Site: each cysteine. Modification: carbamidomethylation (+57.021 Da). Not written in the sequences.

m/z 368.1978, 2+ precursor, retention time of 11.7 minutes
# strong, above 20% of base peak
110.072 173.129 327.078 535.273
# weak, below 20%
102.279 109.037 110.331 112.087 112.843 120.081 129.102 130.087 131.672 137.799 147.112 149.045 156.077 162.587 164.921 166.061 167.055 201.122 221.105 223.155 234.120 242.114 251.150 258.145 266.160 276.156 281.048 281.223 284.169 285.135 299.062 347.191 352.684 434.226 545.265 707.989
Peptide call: SLTSAEK
Estimated confidence: very strong
Next best: n/a
Formula: C30H54N8O13
Monoisotopic mass: 734.3810 Da
Explained intensity: 48%
Source protein: A-kinase anchor protein 4 (AKAP4, Q5JQC9)
Position in protein: 489-495
Organism: Homo sapiens
Labelled peaks: 129.102 [y1-H2O], 130.087 [y1-NH3], 147.112 [y1], 173.129 [a2], 201.122 [b2], 258.145 [y2-H2O], 276.156 [y2], 347.191 [y3], 434.226 [y4], 535.273 [y5]

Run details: Biological source: Homo sapiens. Peptides were produced with trypsin as the protease. These spectra were measured on Orbitrap Fusion Lumos.